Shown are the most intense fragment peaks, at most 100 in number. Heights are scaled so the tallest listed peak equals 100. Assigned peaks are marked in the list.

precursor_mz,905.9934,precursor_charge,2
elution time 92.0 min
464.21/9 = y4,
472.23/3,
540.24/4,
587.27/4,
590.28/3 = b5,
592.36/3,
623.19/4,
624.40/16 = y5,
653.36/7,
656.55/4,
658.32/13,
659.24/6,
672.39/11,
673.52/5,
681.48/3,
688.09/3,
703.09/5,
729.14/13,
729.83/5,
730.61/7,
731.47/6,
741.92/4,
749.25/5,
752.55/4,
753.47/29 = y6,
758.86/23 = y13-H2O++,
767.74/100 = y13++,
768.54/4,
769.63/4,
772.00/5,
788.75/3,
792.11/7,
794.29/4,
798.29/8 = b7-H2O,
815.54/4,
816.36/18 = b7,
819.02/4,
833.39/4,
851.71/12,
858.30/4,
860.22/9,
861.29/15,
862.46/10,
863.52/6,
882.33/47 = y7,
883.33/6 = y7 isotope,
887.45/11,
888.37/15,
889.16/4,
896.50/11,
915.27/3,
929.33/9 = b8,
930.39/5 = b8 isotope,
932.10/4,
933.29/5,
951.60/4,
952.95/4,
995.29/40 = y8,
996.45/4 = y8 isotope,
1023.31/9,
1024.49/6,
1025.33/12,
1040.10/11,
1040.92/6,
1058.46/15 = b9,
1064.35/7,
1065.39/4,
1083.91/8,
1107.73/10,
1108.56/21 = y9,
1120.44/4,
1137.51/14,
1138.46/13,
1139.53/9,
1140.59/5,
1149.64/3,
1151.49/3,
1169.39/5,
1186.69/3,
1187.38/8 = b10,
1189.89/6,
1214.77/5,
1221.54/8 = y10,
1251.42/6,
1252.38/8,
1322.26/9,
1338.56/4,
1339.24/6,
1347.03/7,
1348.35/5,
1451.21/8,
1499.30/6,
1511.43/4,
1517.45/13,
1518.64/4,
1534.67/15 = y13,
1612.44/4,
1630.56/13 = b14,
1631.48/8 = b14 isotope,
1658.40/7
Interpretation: YLPDTLLLEEC[Carbamidomethyl]GLLR[Label:13C(6)]
Est. probability: 99%
Modified residues: carbamidomethylation on C11 and a heavy SILAC label on R15
Chemical formula: C75[13C]6H133N19O25S
Calculated mass: 1809.9642 Da
Explained intensity: 44%
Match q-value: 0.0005
Organism: Mus musculus

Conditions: Sample species: Mus musculus. Sample conditions: strain: TtT/GF; material: cultured cells; silac mix: vehicle (light) and SB431542 TGFβ receptor I inhibitor (heavy); fraction: fraction 2. The digesting enzyme was trypsin. MS instrument: LTQ Orbitrap. MS2 resolution: low (0.5 m/z tolerance).